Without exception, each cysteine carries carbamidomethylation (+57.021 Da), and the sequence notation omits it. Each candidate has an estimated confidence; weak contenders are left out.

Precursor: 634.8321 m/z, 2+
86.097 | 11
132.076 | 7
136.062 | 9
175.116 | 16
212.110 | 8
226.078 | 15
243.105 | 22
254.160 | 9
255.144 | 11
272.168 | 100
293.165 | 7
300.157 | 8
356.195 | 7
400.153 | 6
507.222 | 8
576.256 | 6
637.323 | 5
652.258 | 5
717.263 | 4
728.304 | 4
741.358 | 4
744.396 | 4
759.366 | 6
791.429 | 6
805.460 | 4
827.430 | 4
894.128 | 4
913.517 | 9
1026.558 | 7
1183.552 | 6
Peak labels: 272.168 y2, 243.105 b2, 175.116 y1, 226.078 b2-NH3, 86.097 immonium L/I, 255.144 y2-NH3, 254.160 y2-H2O, 637.323 b6-H2O
Best hit: NQIADLVGADPR (90%)
Molecular formula: C53H89N17O19
Bond coverage: 3 of 11
From protein: Cysteine desulfurase IscS (iscS, P0A6B9)
Protein's organism: Escherichia coli
Observed mass: 1267.650 Da
Order taken from the database: N1-Q2, I3-D10

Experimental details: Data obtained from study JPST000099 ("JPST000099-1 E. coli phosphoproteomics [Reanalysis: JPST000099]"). Material from Escherichia coli was analysed. Experimental condition: extract: phosphopeptide enrichment. Protein digestion was performed with trypsin. For these measurements the instrument was TripleTOF 5600.